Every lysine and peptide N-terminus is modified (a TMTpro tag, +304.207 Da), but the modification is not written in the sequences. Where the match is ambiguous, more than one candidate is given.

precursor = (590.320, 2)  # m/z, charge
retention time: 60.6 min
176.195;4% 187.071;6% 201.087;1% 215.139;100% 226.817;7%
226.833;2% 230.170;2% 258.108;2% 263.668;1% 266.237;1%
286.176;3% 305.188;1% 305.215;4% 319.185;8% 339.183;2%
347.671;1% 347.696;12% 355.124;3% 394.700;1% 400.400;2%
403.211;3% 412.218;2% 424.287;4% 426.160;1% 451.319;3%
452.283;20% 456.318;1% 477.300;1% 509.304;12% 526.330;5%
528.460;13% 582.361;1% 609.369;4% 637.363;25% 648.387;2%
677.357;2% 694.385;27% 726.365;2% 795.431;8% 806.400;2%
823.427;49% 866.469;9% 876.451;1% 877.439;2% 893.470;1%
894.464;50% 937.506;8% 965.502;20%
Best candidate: FGQGEAAPV
Certainty: almost certain
Modifications: only the fixed ones | Chemical formula: C47[13C]7H83N11[15N]2O16 | Share of listed intensity explained: 81% | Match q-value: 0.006 | Termini: one end was not made by the enzyme
Assigned peaks:
215.139  y2 +PV
286.176  y3 +A
452.283  b1 +F
509.304  b2 +G
637.363  b3 +Q
694.385  b4 +G
823.427  b5 +E
894.464  b6 +A
965.502  b7 +A
677.357  b4-17
806.400  b5-17
876.451  b6-18
877.439  b6-17
424.287  a1
609.369  a3
795.431  a5
866.469  a6
937.506  a7
187.071  internal GE
201.087  internal EA
258.108  internal GEA
305.215  tag ion

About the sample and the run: Digestion enzyme: trypsin. Spectra were acquired on Orbitrap Fusion Lumos.